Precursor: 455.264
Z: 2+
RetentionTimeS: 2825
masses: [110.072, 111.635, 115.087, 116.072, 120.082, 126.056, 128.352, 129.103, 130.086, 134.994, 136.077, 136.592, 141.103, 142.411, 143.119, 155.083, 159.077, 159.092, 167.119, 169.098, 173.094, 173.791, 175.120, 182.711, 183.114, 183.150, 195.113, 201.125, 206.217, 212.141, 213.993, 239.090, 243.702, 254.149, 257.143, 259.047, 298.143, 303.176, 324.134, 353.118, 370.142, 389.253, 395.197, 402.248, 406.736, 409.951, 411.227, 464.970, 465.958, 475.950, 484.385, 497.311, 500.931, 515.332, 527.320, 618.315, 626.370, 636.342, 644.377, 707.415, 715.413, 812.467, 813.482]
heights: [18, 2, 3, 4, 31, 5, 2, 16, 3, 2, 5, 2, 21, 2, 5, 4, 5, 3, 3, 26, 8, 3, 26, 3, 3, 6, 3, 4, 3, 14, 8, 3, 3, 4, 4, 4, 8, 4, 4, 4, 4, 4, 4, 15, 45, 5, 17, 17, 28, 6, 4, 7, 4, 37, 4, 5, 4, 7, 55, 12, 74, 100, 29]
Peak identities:
y1: 175.120
y2: 303.176
y3: 402.248
y4: 515.332
y5: 644.377
y6: 715.413
y7: 812.467
y7++: 406.736
b2: 195.113
b4: 395.197
y5-H2O: 626.370
a2: 167.119
internal-PA-CO: 141.103
internal-PA: 169.098
internal-PAE: 298.143
internal-PAEL: 411.227
Top candidate: PPAELVQR (prob. 99%)
PTMs: none
Theoretical neutral mass: 908.5080 Da
Explained intensity: 58%
From protein: SURP and G-patch domain-containing protein 1 (SUGP1, Q8IWZ8)
Species: Homo sapiens
Measured neutral mass: 908.513 Da
Stretches of unproven order: none

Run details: Species sampled: Homo sapiens. The fragments were produced by HCD.